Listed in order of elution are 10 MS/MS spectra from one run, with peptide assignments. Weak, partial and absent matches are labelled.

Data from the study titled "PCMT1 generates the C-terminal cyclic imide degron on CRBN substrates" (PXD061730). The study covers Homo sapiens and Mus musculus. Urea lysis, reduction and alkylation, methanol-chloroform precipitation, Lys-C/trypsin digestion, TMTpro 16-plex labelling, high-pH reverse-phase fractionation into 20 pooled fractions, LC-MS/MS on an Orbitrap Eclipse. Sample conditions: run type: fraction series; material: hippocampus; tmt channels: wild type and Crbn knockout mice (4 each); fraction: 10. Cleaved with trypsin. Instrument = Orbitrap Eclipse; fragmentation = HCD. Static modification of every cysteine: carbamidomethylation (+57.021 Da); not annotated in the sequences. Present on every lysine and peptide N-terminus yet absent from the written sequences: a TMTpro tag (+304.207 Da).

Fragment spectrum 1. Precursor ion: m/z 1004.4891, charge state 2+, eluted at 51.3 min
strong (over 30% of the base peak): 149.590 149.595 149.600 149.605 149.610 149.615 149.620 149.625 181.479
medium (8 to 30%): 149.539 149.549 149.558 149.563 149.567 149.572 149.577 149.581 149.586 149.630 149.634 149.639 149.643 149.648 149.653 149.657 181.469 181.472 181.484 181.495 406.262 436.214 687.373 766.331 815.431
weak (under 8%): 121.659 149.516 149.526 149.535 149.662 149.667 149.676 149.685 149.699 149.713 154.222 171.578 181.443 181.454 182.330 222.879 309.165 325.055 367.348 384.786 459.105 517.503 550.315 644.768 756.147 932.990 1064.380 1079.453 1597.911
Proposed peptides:
* TGSHQIPTDSQDSSSR via the M+1 peak - good, 90%
Modifications: only the fixed ones
Formula: C74[13C]7H132N24[15N]2O33
Explained intensity: 9%
Explained peaks:
436.214 y4+
766.331 y7+ +SQD
1079.453 y10+ +PTD
406.262 b1+ +T
550.315 b3+ +GS
687.373 b4+ +H
815.431 b5+ +Q

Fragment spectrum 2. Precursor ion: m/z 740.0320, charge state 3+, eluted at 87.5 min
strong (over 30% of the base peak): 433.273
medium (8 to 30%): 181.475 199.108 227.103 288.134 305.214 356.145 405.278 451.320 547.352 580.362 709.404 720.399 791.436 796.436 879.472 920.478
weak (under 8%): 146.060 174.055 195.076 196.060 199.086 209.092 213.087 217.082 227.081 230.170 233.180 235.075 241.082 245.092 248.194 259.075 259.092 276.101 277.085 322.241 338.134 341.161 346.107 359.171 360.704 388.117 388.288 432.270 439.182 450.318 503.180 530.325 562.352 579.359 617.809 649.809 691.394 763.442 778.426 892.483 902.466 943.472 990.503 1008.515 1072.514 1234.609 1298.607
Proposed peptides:
* QPW(kyn)AEPEEM(ox)SEEK - good, 90%
Modifications: oxidation to kynurenine on W3 and oxidation on M9
Formula: C83[13C]14H150N18[15N]4O34S
Explained intensity: 81%
Explained peaks:
451.320 y1+ +K
580.362 y2+ +E
709.404 y3+ +E
796.436 y4+ +S
943.472 y5+ +M(ox)
1072.514 y6+ +E
1298.607 y8+ +PE
649.809 y8++
433.273 b1+ +Q
530.325 b2+ +P
720.399 b3+ +W(kyn)
791.436 b4+ +A
920.478 b5+ +E
562.352 y2-H2O+
691.394 y3-H2O+
778.426 y4-H2O+
879.472 y5-CH4SO+
1008.515 y6-CH4SO+
1234.609 y8-CH4SO+
617.809 y8-CH4SO++
902.466 b5-H2O+
405.278 a1+
763.442 a4+
892.483 a5+
199.108 EP-CO internal
209.092 EP-H2O internal
217.082 SE internal
227.103 EP internal
235.075 M(ox)S internal
241.082 EE-H2O internal
259.075 EM(ox)-H2O internal
259.092 EE internal
277.085 EM(ox) internal
288.134 PW(kyn) internal
338.134 EPE-H2O internal
356.145 EPE internal
359.171 PW(kyn)A internal
503.180 PEEM(ox) internal
305.214 intact tag

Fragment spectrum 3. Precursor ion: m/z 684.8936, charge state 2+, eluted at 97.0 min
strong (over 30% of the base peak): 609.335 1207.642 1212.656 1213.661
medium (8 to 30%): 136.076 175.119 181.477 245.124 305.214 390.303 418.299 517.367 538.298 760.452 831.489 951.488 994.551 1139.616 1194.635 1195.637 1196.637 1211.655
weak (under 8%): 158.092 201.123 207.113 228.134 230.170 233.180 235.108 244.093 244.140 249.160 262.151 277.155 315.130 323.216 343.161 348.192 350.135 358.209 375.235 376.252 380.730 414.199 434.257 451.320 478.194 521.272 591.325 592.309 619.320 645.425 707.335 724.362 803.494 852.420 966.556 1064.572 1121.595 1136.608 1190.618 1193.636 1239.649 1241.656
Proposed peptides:
* LVQDAYLSR - firm, 99%
Modifications: only the fixed ones
Formula: C55[13C]7H102N14[15N]2O18
Explained intensity: 59%
Explained peaks:
175.119 y1+ +R
262.151 y2+ +S
375.235 y3+ +L
538.298 y4+ +Y
609.335 y5+ +A
724.362 y6+ +D
852.420 y7+ +Q
951.488 y8+ +V
418.299 b1+ +L
517.367 b2+ +V
645.425 b3+ +Q
760.452 b4+ +D
831.489 b5+ +A
994.551 b6+ +Y
158.092 y1-NH3+
244.140 y2-H2O+
245.124 y2-NH3+
358.209 y3-NH3+
521.272 y4-NH3+
591.325 y5-H2O+
592.309 y5-NH3+
707.335 y6-NH3+
390.303 a1+
803.494 a5+
966.556 a6+
201.123 LS internal
207.113 AY-CO internal
228.134 VQ internal
235.108 AY internal
244.093 QD internal
249.160 YL-CO internal
277.155 YL internal
315.130 QDA internal
343.161 VQD internal
348.192 AYL internal
350.135 DAY internal
414.199 VQDA internal
478.194 QDAY internal
136.076 imm. Y
305.214 intact tag

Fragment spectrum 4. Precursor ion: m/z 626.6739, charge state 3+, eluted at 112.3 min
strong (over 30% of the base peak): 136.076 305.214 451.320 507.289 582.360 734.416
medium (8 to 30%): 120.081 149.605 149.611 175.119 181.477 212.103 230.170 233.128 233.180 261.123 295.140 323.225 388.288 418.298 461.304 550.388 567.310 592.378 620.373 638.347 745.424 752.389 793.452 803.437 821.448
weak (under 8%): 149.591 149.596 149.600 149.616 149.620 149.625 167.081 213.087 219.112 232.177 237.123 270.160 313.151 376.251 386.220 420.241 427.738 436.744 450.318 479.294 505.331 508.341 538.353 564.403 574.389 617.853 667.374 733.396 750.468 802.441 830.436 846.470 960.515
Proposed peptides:
* W(ox)LNSPNTYMK - good, 90%
Modifications: oxidation on W1
Formula: C73[13C]14H134N16[15N]4O23S
Explained intensity: 51%
Explained peaks:
451.320 y1+ +K
582.360 y2+ +M
745.424 y3+ +Y
846.470 y4+ +T
960.515 y5+ +N
507.289 b1+ +W(ox)
620.373 b2+ +L
734.416 b3+ +N
821.448 b4+ +S
803.437 b4-H2O+
479.294 a1+
592.378 a2+
793.452 a4+
212.103 PN internal
295.140 PNT-H2O internal
313.151 PNT internal
136.076 imm. Y
305.214 intact tag

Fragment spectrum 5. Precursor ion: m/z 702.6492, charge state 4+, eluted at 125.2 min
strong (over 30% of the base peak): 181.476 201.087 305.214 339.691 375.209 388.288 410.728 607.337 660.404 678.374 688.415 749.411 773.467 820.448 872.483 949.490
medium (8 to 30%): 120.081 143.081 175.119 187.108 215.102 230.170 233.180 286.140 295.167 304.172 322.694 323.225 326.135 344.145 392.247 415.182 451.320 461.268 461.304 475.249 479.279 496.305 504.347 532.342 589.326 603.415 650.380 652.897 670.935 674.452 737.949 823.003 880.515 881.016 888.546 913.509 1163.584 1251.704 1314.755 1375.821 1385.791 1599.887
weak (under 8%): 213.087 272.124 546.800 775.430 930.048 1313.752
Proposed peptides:
* SSQAAAEVDVAVAKPDLTSALR - firm, 99%
Modifications: only the fixed ones
Formula: C109[13C]14H209N29[15N]4O40
Explained intensity: 63%
Explained peaks:
175.119 y1+ +R
660.404 y6+
775.430 y7+ +D
872.483 y8+ +P
652.897 y9++ +K
1375.821 y10+ +A
688.415 y10++
737.949 y11++ +V
773.467 y12++ +A
823.003 y13++ +V
880.515 y14++ +D
930.048 y15++ +V
392.247 b1+ +S
479.279 b2+ +S
607.337 b3+ +Q
678.374 b4+ +A
749.411 b5+ +A
820.448 b6+ +A
949.490 b7+ +E
1163.584 b9+ +VD
461.268 b2-H2O+
589.326 b3-H2O+
650.380 a4+
143.081 AA internal
187.108 VD-CO internal
201.087 AE internal
213.087 PD internal
215.102 VD internal
272.124 AAE internal
286.140 DVA internal
326.135 EVD-H2O internal
344.145 EVD internal
415.182 AEVD internal
504.347 AK internal
603.415 VAK internal
674.452 AVAK internal
305.214 intact tag
881.016 y14++ 13C

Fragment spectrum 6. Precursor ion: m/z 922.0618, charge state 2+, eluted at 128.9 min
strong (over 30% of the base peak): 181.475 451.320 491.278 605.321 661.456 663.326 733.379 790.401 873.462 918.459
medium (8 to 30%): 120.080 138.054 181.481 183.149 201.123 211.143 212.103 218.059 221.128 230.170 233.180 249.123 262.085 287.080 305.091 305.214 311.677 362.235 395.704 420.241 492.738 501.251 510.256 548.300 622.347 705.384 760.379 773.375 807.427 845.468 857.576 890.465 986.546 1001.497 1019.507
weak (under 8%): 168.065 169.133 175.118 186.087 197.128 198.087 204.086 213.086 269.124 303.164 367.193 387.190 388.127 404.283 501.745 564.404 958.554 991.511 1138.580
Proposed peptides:
* N(deam)QDPIIPVPLK - firm, 99%
Modifications: deamidation on N1
Formula: C73[13C]14H145N15[15N]4O23
Explained intensity: 36%
Explained peaks:
451.320 y1+ +K
564.404 y2+ +L
661.456 y3+ +P
857.576 y5+ +PV
420.241 b1+ +N(deam)
548.300 b2+ +Q
663.326 b3+ +D
760.379 b4+ +P
873.462 b5+ +I
986.546 b6+ +I
845.468 a5+
958.554 a6+
305.214 intact tag

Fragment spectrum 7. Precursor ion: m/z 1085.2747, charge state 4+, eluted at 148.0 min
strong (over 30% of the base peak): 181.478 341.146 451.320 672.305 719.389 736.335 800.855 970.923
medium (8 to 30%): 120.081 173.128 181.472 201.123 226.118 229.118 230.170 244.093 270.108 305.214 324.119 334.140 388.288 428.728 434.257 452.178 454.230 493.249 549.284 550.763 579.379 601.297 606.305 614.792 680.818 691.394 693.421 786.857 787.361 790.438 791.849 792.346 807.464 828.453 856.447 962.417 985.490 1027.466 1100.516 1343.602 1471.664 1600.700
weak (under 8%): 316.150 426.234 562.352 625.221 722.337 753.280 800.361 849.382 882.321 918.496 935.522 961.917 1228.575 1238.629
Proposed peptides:
* EN(deam)GIHEDQDQEPQDLFADATVELSLDSTQNNQK - firm, 99%
Modifications: deamidation on N2
Formula: C170[13C]14H287N45[15N]4O71
Explained intensity: 84%
Explained peaks:
451.320 y1+ +K
579.379 y2+ +Q
693.421 y3+ +N
807.464 y4+ +N
935.522 y5+ +Q
1238.629 y8+ +DST
434.257 b1+ +E
549.284 b2+ +N(deam)
606.305 b3+ +G
719.389 b4+ +I
856.447 b5+ +H
428.728 b5++
985.490 b6+ +E
493.249 b6++
1100.516 b7+ +D
550.763 b7++
1228.575 b8+ +Q
614.792 b8++
1343.602 b9+ +D
672.305 b9++
1471.664 b10+ +Q
736.335 b10++
1600.700 b11+ +E
800.855 b11++
849.382 b12++ +P
970.923 b14++ +QD
1027.466 b15++ +L
562.352 y2-NH3+
790.438 y4-NH3+
918.496 y5-NH3+
791.849 b11-H2O++
792.346 b11-NH3++
961.917 b14-H2O++
962.417 b14-NH3++
691.394 a4+
828.453 a5+
173.128 TV-CO internal
201.123 TV internal
226.118 PQ internal
229.118 DL internal
244.093 DQ internal
316.150 SLD internal
334.140 FAD internal
341.146 PQD internal
454.230 PQDL internal
601.297 PQDLF internal
120.081 imm. F
305.214 intact tag

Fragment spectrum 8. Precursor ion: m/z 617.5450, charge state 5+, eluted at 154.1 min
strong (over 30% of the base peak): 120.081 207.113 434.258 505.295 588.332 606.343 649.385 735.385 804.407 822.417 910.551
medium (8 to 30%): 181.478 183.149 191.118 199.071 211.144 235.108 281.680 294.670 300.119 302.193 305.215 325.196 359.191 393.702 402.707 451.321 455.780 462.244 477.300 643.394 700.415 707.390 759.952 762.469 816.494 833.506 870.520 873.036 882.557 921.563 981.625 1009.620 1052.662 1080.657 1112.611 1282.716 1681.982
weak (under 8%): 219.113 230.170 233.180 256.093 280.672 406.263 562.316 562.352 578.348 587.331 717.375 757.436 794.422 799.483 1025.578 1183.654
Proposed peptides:
* EATESFASDPILYRPVAVALDT(-h2o)K - tentative, 50%
* EATESFASDPILYRPVAVALD(-h2o)TK - tentative, 40%
Explained peaks for the first candidate:
451.321 y1+ +K
649.385 y3+ +DT(-h2o)
325.196 y3++
762.469 y4+ +L
833.506 y5+ +A
759.952 y11++
816.494 y12++ +L
873.036 y13++ +I
921.563 y14++ +P
434.258 b1+ +E
505.295 b2+ +A
606.343 b3+ +T
735.385 b4+ +E
822.417 b5+ +S
588.332 b3-H2O+
717.375 b4-H2O+
804.407 b5-H2O+
406.263 a1+
477.300 a2+
578.348 a3+
707.390 a4+
794.422 a5+
183.149 PI-CO internal
191.118 FA-CO internal
199.071 DT(-h2o) internal
207.113 SF-CO internal
211.144 PI internal
219.113 FA internal
235.108 SF internal
300.119 SDP internal
643.394 PILYR internal
120.081 imm. F
305.215 intact tag

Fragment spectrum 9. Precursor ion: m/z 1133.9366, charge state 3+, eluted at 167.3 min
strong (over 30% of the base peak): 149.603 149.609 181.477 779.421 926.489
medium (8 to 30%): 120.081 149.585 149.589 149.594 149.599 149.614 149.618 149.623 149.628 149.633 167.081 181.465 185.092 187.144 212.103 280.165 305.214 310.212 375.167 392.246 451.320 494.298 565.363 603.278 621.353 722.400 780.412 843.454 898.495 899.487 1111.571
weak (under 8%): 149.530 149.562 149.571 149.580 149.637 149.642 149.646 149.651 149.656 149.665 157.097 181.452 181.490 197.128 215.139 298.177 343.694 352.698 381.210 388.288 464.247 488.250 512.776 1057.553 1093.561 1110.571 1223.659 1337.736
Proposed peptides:
* SQTTGFPSLITIFSAPNYLDVYN(deam)NK - fair, 80%
* none of these - speculative, 20%
Explained peaks:
451.320 y1+ +K
565.363 y2+ +N
843.454 y4+ +YN(deam)
1057.553 y6+ +DV
392.246 b1+ +S
621.353 b3+ +QT
722.400 b4+ +T
779.421 b5+ +G
926.489 b6+ +F
1110.571 b8+ +PS
1223.659 b9+ +L
898.495 a6+
280.165 PSL-H2O internal
298.177 PSL internal
375.167 PNY internal
488.250 PNYL internal
603.278 PNYLD internal
120.081 imm. F
305.214 intact tag
1111.571 b8+ 13C

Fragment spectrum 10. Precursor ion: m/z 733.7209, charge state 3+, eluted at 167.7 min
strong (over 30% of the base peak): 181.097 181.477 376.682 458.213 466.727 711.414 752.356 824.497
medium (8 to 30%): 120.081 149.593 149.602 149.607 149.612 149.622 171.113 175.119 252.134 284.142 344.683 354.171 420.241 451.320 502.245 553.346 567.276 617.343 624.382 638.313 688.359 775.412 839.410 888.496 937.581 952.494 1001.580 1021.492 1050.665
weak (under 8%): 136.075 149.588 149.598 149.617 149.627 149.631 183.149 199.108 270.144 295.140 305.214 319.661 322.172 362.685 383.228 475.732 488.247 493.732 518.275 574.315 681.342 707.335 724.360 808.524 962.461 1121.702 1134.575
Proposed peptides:
* DM(ox)ANPTALLLSAVMM(diox)LR - tentative, 50%
* DM(ox)ANPTALLLSAVM(diox)MLR - tentative, 40%
Explained peaks for the first candidate:
175.119 y1+ +R
681.342 y5+
839.410 y7+ +SA
952.494 y8+ +L
420.241 b1+ +D
567.276 b2+ +M(ox)
638.313 b3+ +A
752.356 b4+ +N
1021.492 b7+ +PTA
1134.575 b8+ +L
574.315 b3-CH4SO+
688.359 b4-CH4SO+
724.360 a4+
252.134 PTA-H2O internal
270.144 PTA internal
383.228 PTAL internal
305.214 intact tag